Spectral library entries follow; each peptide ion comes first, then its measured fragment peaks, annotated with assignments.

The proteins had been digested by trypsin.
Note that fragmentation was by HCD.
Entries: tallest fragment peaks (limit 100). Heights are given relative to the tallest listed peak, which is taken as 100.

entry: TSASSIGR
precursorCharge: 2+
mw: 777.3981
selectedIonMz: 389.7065
m_z: [677.3528, 608.2750, 595.3186, 590.3234, 572.3179, 555.1943, 547.2711, 529.2593, 519.2863, 516.2850, 506.2401, 505.2367, 494.2357, 450.2214, 432.2551, 401.1660, 381.1833, 372.1860, 371.2309, 354.2115, 353.2181, 349.1704, 345.2249, 330.1826, 308.9833, 299.0611, 286.1386, 276.1551, 275.6753, 275.1790, 275.1500, 274.1399, 272.1719, 268.1316, 262.1408, 260.9861, 260.1944, 259.1442, 258.1446, 247.1551, 244.1638, 243.1338, 243.1107, 242.1137, 240.1339, 232.1398, 231.1169, 230.1149, 229.8337, 229.1545, 226.1194, 225.1237, 223.0646, 219.1600, 215.1388, 215.1168, 203.1210, 203.1001, 201.1237, 201.0879, 199.1072, 197.1280, 189.1234, 189.0867, 178.2479, 175.1188, 175.1027, 173.1284, 171.1125, 171.0763, 161.0919, 159.0765, 158.0994, 157.1338, 147.1126, 147.0990, 147.0931, 143.0814, 136.0755, 131.0806, 130.0861, 129.1020, 127.2194, 126.0909, 125.1074, 120.0804, 116.0705, 115.0870, 110.0709, 106.5808, 104.0527, 102.0547, 88.5556, 86.0963, 84.0808, 84.0444, 76.0786, 74.0599, 72.0806]
I: [9, 7, 4, 24, 3, 3, 23, 2, 18, 3, 3, 2, 5, 4, 6, 4, 5, 2, 5, 2, 4, 6, 3, 2, 2, 2, 3, 40, 1, 6, 3, 9, 2, 2, 4, 3, 2, 5, 33, 9, 2, 28, 2, 3, 9, 3, 4, 2, 1, 2, 2, 2, 3, 3, 49, 4, 37, 2, 2, 2, 2, 4, 2, 7, 2, 23, 2, 3, 4, 10, 14, 3, 10, 2, 100, 3, 2, 3, 3, 3, 29, 34, 1, 6, 2, 3, 5, 1, 3, 1, 5, 4, 2, 15, 13, 3, 1, 3, 3]
ann: ["y7+", null, null, "y6+", "y6-H2O+", null, "b6+", "b6-H2O+", "y5+", null, null, null, null, null, "y4+", null, null, null, null, null, null, null, "y3+", null, null, null, null, null, null, null, null, null, null, null, null, null, null, null, "int SIG", null, null, null, null, "b3-H2O+", "int SIG-H2O", "y2+", null, null, null, null, null, null, null, null, null, null, null, null, null, null, null, null, null, "b2+", null, "y1+", null, null, null, "b2-H2O+", "a2+", null, null, null, null, null, null, null, null, null, null, null, null, null, null, null, null, null, null, null, null, null, null, "imm L/I", null, null, null, "a1+", null]
Posterior probability: 0.99

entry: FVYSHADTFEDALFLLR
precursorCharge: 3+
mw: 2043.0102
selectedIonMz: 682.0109
m_z: [1172.6346, 1066.4235, 1050.4426, 976.5327, 951.3499, 921.4106, 903.4025, 902.4805, 899.9197, 859.4783, 847.5011, 820.3948, 774.3683, 732.4750, 673.8097, 673.3253, 665.3203, 664.3541, 661.4373, 657.2658, 655.3503, 654.3349, 639.3304, 618.2869, 609.2576, 569.3137, 549.3483, 548.3579, 401.2896, 334.5939, 288.2003, 274.6910, 272.1731, 247.1404, 233.1632, 219.1477, 183.1476, 178.2486, 175.1175, 157.1340, 136.0754, 129.1012, 120.0796]
I: [16, 32, 19, 31, 16, 23, 27, 18, 15, 16, 49, 21, 18, 39, 39, 20, 26, 21, 52, 15, 39, 15, 26, 22, 15, 20, 31, 100, 36, 13, 16, 13, 13, 17, 16, 70, 13, 28, 25, 11, 14, 12, 74]
ann: [null, null, null, "y8+", null, "b8+", "b8-H2O+", null, null, null, "y7+", null, null, "y6+", null, null, null, null, "y5+", null, null, null, null, null, null, null, null, "y4+", "y3+", null, "y2+", null, null, "b2+", null, "a2+", null, null, "y1+", null, "imm Y", null, "imm F"]
Posterior probability: 0.99